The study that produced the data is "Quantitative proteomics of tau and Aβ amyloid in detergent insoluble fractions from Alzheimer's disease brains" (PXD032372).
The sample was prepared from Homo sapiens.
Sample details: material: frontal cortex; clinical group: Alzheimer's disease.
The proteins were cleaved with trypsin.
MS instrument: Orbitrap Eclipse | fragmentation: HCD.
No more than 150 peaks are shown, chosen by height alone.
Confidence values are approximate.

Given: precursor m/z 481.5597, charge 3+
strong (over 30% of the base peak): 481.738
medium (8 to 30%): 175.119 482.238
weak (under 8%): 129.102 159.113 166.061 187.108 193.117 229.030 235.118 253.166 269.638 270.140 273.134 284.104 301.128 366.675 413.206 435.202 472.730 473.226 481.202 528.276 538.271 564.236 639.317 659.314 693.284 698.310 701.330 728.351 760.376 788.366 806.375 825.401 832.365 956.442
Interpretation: YHSVSTETPHER
Reliability: 99%
Mods: none
Monoisotopic mass: 1441.6586 Da
Error: -0.9 ppm
Matched intensity: 14%
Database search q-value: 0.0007
Protein match: TBC1 domain family member 1 (TBC1D1, Q86TI0)
Species: Homo sapiens
Residues whose order the peaks leave open: Y1-H2, S3-V4, T6-E7, P9-E11
Marked peaks:
175.119 y1
269.638 y4^2+
273.134 a2
301.128 b2
435.202 y7^2+
538.271 y4
639.317 y5
956.442 y8